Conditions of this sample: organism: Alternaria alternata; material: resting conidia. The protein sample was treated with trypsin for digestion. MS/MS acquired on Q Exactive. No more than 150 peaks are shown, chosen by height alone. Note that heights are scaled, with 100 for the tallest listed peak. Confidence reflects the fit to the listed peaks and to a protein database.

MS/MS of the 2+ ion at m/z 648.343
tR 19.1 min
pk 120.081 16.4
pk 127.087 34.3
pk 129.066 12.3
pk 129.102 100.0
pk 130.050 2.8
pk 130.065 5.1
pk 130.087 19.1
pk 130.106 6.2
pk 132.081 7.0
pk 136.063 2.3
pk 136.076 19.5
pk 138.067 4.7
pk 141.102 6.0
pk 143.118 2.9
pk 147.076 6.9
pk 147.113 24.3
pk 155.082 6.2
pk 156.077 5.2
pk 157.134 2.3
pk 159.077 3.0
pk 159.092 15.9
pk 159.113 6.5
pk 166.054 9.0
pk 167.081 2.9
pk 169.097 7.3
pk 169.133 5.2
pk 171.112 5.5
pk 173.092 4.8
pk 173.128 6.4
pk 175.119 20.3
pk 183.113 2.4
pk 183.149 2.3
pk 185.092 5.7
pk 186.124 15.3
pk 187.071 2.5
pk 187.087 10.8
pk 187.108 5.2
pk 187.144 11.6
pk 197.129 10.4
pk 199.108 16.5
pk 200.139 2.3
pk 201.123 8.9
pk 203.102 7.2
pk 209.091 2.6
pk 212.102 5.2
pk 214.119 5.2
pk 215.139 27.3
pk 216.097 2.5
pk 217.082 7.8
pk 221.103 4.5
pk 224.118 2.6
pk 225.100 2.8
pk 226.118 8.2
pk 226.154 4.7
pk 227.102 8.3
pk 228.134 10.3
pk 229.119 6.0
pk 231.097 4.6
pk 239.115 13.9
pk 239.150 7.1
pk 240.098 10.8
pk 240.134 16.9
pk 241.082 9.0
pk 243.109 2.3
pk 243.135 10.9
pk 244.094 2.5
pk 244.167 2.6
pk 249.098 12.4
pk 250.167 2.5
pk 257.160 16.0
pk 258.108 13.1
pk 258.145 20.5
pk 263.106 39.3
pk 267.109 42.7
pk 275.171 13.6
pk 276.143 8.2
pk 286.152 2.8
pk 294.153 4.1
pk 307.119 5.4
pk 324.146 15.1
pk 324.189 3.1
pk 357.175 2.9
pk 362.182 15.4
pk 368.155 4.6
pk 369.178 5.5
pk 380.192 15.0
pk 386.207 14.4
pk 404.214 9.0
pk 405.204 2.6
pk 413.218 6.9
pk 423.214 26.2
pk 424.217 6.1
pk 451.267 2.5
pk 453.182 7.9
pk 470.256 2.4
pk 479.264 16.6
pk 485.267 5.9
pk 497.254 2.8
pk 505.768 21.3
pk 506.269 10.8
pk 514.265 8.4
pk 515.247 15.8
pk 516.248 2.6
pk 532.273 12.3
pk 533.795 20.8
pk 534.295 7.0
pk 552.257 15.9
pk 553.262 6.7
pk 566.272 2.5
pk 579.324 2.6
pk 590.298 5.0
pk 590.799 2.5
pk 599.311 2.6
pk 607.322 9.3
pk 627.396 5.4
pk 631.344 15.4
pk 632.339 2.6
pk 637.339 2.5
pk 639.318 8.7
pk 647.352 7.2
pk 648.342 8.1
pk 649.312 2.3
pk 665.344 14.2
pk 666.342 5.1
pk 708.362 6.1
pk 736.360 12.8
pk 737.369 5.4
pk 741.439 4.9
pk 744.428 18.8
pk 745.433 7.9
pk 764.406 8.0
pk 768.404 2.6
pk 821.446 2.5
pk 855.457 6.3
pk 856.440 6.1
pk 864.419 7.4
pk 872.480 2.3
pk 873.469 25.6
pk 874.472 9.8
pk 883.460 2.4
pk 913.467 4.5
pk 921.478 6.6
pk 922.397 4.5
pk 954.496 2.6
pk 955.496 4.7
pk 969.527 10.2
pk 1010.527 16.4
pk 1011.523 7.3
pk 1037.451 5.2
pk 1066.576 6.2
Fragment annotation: y1-18 (129.102), b3 (423.214), y7 (873.469), y1 (147.113), y8^2 (505.768), y2-17 (258.145), y1-17 (130.087), y6 (744.428), HELV internal (479.264), y8 (1010.527), y2-18 (257.160), b4 (552.257), imm. W (159.092), y4-17 (515.247), y5 (631.344), HEL-18 internal (362.182), HEL internal (380.192), y3-18 (386.207), b5 (665.344), y2 (275.171), y4 (532.273), y8^2 M+1 (506.269), y7 M+1 (874.472), y3 (404.214), y4-18 (514.265), prec^2 (648.342), b6 (764.406), y6 M+1 (745.433), y8 M+1 (1011.523), b4 M+1 (553.262), y7-18 (855.457), y7-17 (856.440), b3 M+1 (424.217), b5 M+1 (666.342), y9-17^2 (590.298), VQE internal (357.175), y8-17^2 (497.254), b2 (286.152), b3-18 (405.204), y4-17 M+1 (516.248), WHEL internal (566.272), y9-17^2 M+1 (590.799)
What it could be:
1. VWHELVQEQK [0.99]
Modified residues: none
Formula: C59H90N16O17
Monoisotopic mass: 1294.6670 Da
Bond coverage: 8 of 9
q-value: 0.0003